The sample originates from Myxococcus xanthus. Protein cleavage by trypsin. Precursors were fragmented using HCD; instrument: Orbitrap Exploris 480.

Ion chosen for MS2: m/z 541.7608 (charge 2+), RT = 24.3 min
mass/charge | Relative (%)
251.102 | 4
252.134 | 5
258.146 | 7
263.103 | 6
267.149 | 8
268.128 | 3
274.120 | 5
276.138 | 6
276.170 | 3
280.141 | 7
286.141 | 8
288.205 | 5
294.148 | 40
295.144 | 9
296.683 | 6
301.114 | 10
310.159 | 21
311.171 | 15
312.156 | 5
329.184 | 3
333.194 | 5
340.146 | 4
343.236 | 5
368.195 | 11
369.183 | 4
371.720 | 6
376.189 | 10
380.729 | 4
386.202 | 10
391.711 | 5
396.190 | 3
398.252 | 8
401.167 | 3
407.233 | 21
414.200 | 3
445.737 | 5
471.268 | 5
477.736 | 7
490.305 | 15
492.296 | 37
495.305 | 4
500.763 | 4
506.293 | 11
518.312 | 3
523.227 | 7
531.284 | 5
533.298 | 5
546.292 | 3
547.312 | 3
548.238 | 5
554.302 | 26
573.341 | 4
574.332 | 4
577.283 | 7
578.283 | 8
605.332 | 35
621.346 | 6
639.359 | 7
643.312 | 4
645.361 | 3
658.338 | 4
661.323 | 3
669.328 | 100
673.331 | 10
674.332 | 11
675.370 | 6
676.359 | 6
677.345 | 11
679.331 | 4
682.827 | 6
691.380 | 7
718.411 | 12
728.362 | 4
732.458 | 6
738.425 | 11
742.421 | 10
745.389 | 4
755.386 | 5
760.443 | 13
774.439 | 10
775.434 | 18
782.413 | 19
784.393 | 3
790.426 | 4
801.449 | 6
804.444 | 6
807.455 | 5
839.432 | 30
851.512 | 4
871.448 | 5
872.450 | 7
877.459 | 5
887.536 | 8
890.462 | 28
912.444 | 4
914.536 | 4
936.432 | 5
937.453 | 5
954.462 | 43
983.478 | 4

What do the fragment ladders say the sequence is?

For the precursor at m/z 541.7608 in charge state 2+, the neutral mass is 1081.507 Da.

The y-ion series, read from the C-terminus, with a start of 19.018 (water plus a proton):
y2 294.148: +275.130 = a gap that fits F + Q, or K + M(+15.99) (order open)
y3 407.233: +113.085 = L/I
y4 554.302: +147.069 = F
y5 669.328: +115.026 = D
y6 782.413: +113.085 = L/I
y7 839.432: +57.019 = G
y8 954.462: +115.030 = maybe D
How far from the last y ion to MH+? 128.05 = a gap that fits Q, or A + G (order open)

From a start of one proton (1.007), the b ions read from the N-terminal end:
b? 301.114: +300.107 = a gap that fits H + Y, or N + W (order open)
b? 414.200: +113.086 = L/I

That gives [128.05][115.030]GLDFL[275.130]; these steps do not settle the rest. Each L may be isoleucine.

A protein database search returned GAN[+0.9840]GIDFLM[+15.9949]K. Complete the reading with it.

- GA: calculated 128.059, observed 128.05
- N[+0.9840]: calculated 115.027, observed 115.030
- M[+15.9949]K: calculated 275.130, observed 275.130
Total: 1081.511 Da calculated, 1081.507 Da from the precursor.

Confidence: confident
Annotated peaks:
294.148  y2
407.233  y3
554.302  y4
669.328  y5
782.413  y6
391.711  y6(2+)
839.432  y7
954.462  y8
477.736  y8(2+)
301.114  b4
414.200  b5
276.138  y2-H2O
343.236  y3-CH4SO
490.305  y4-CH4SO
605.332  y5-CH4SO
718.411  y6-CH4SO
775.434  y7-CH4SO
890.462  y8-CH4SO
445.737  y8-CH4SO(2+)
396.190  b5-H2O
386.202  a5
286.141  int(N[+0.9840]GI)
376.189  int(IDF)
401.167  int(N[+0.9840]GID)
523.227  int(DFLM[+15.9949])